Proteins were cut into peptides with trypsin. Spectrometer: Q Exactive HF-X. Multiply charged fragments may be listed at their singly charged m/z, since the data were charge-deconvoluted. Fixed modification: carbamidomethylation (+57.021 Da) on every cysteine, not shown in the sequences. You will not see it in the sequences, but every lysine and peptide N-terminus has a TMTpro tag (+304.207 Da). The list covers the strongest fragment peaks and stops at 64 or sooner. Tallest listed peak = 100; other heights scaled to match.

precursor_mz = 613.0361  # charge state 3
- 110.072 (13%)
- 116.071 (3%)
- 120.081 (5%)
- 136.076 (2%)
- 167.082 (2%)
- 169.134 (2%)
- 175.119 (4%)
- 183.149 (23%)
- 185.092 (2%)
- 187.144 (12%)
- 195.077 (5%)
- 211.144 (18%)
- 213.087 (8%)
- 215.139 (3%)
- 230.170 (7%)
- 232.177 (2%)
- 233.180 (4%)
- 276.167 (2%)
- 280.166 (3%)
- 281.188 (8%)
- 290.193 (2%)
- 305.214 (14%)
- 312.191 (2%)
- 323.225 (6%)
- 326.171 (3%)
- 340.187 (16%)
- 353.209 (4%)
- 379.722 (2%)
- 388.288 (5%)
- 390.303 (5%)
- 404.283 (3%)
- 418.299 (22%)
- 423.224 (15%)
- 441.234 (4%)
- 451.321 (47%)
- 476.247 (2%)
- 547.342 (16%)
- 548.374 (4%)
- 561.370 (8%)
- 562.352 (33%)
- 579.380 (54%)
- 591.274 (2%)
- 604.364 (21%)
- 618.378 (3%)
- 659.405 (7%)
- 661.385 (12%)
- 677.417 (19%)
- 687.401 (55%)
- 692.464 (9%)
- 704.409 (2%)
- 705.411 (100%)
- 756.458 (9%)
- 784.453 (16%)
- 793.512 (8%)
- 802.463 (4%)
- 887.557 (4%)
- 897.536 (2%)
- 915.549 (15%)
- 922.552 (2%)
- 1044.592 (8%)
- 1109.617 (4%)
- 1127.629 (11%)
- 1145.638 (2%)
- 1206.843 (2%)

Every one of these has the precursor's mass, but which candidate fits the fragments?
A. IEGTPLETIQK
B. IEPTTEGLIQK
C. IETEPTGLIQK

A. Matched fragment ions of the b and y series: 14 for A, 7 for B and 7 for C.

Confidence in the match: near certain, 99%
Peak labels:
int PL-CO	183.149
int TI-CO	187.144
int PL	211.144
int TI	215.139
y2 2+	290.193
intact tag	305.214
int TPL	312.191
int PLE	340.187
a1	390.303
b1	418.299
int TPLE	441.234
y1	451.321
b2	547.342
y2-H2O	561.370
y2-NH3	562.352
y2	579.380
b3	604.364
a4	677.417
b4-H2O	687.401
y3	692.464
b4	705.411
b5-H2O	784.453
y4	793.512
b5	802.463
a6	887.557
b6-H2O	897.536
b6	915.549
y5	922.552
b7	1044.592
b8-H2O	1127.629
b8	1145.638